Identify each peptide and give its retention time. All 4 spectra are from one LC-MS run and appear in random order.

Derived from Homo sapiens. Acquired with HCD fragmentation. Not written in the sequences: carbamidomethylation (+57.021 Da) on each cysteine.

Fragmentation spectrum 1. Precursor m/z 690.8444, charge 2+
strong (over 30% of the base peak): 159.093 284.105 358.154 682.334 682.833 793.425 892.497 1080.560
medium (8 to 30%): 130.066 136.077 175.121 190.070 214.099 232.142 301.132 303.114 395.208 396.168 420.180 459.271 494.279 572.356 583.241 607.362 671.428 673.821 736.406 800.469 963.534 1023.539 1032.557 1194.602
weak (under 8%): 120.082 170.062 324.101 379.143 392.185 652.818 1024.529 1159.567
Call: WNGMVGELVYGR, secure
Peak identities:
| m/z | ion |
|---|---|
| 175.121 | y1+ |
| 232.142 | y2+ |
| 395.208 | y3+ |
| 494.279 | y4+ |
| 607.362 | y5+ |
| 736.406 | y6+ |
| 793.425 | y7+ |
| 892.497 | y8+ |
| 1023.539 | y9+ |
| 1080.560 | y10+ |
| 1194.602 | y11+ |
| 301.132 | b2+ |
| 358.154 | b3+ |
| 284.105 | b2-NH3+ |
| 682.334 | precursor-NH3++ |
| 303.114 | int. NGM |
| 136.077 | Y immonium |
| 159.093 | W immonium |
| 682.833 | precursor-NH3++ isotope |
tR = 54.4 min

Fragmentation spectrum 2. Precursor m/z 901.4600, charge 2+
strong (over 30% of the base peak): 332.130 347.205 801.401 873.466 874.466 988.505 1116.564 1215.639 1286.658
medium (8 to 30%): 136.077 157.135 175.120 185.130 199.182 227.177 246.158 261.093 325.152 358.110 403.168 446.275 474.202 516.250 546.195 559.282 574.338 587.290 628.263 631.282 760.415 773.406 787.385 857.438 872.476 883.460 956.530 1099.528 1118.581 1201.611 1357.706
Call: AIMEAAVQNNWQVTAR, secure
Peak identities:
| m/z | ion |
|---|---|
| 175.120 | y1+ |
| 246.158 | y2+ |
| 347.205 | y3+ |
| 446.275 | y4+ |
| 574.338 | y5+ |
| 760.415 | y6+ |
| 874.466 | y7+ |
| 988.505 | y8+ |
| 1116.564 | y9+ |
| 1215.639 | y10+ |
| 1286.658 | y11+ |
| 1357.706 | y12+ |
| 185.130 | b2+ |
| 516.250 | b5+ |
| 587.290 | b6+ |
| 857.438 | y7-NH3+ |
| 1099.528 | y9-NH3+ |
| 157.135 | a2+ |
| 261.093 | int. ME |
| 332.130 | int. MEA |
| 403.168 | int. MEAA |
tR = 43.3 min

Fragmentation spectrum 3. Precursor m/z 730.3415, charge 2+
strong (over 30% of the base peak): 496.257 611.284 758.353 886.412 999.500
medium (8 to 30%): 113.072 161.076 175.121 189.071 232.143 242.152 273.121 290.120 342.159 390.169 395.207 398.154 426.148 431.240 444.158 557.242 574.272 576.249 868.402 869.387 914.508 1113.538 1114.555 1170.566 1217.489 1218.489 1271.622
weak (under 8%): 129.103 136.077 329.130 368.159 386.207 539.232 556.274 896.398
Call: GMTGNIQFDTYGR, secure
Peak identities:
| m/z | ion |
|---|---|
| 175.121 | y1+ |
| 232.143 | y2+ |
| 395.207 | y3+ |
| 496.257 | y4+ |
| 611.284 | y5+ |
| 758.353 | y6+ |
| 886.412 | y7+ |
| 999.500 | y8+ |
| 1113.538 | y9+ |
| 1170.566 | y10+ |
| 1271.622 | y11+ |
| 189.071 | b2+ |
| 290.120 | b3+ |
| 574.272 | b6+ |
| 868.402 | y7-H2O+ |
| 869.387 | y7-NH3+ |
| 329.130 | b4-H2O+ |
| 444.158 | b5-NH3+ |
| 557.242 | b6-NH3+ |
| 161.076 | a2+ |
| 242.152 | int. IQ |
| 273.121 | int. TGN |
| 386.207 | int. TGNI |
| 136.077 | Y immonium |
tR = 40.1 min

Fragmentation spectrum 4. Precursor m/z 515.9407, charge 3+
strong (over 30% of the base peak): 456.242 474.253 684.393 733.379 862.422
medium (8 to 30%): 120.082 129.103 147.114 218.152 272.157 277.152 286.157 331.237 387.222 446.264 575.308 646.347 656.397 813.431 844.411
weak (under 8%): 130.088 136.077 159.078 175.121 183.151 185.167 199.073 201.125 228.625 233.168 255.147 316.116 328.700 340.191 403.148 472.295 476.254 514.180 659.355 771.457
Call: RMVSPIESAEDLAK, secure
Peak identities:
| m/z | ion |
|---|---|
| 147.114 | y1+ |
| 218.152 | y2+ |
| 331.237 | y3+ |
| 446.264 | y4+ |
| 575.308 | y5+ |
| 646.347 | y6+ |
| 733.379 | y7+ |
| 862.422 | y8+ |
| 387.222 | b3+ |
| 474.253 | b4+ |
| 286.157 | b5++ |
| 684.393 | b6+ |
| 813.431 | b7+ |
| 129.103 | y1-H2O+ |
| 130.088 | y1-NH3+ |
| 201.125 | y2-NH3+ |
| 844.411 | y8-H2O+ |
| 456.242 | b4-H2O+ |
| 228.625 | b4-H2O++ |
| 277.152 | b5-H2O++ |
| 656.397 | a6+ |
| 159.078 | int. SA |
| 316.116 | int. AED |
| 340.191 | int. PIE |
| 403.148 | int. SAED |
tR = 43.0 min